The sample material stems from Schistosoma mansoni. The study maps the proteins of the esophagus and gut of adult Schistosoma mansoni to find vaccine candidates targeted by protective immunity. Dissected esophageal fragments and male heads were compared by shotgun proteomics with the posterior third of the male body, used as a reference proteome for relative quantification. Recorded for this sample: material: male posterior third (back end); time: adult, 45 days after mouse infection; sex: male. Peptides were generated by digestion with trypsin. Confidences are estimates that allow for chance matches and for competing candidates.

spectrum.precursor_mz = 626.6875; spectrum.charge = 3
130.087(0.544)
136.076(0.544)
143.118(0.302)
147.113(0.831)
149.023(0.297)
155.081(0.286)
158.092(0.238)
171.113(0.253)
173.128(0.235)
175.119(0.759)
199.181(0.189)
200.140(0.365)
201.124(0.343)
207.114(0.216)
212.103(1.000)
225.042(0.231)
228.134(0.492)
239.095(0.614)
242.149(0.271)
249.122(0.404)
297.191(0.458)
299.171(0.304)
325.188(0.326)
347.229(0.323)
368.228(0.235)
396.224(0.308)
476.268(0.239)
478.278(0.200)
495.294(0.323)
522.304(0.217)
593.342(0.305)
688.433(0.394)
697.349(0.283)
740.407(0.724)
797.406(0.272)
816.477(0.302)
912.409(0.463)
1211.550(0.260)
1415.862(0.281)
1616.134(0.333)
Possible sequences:
1. PGGLAVLGIM(+15.99)HQIVESIK - 98%
Modified residues: oxidation on M10; Chemical formula: C84H144N22O24S; Matched intensity: 46%; Cleavages seen: 10 of 17; Observed mass: 1877.041 Da; Order not fixed by the main ion series: P1-G2, L7-H11, I13-V14, S16-I17
Ions assigned: 147.113 y1 | 347.229 y3 | 476.268 y4 | 688.433 y6 | 816.477 y7 | 155.081 b2 | 212.103 b3 | 325.188 b4 | 396.224 b5 | 495.294 b6 | 130.087 y1-NH3 | 297.191 a4 | 368.228 a5 | 228.134 internal GGL | 242.149 internal GLA | 299.171 internal GGLA | 478.278 internal HQIV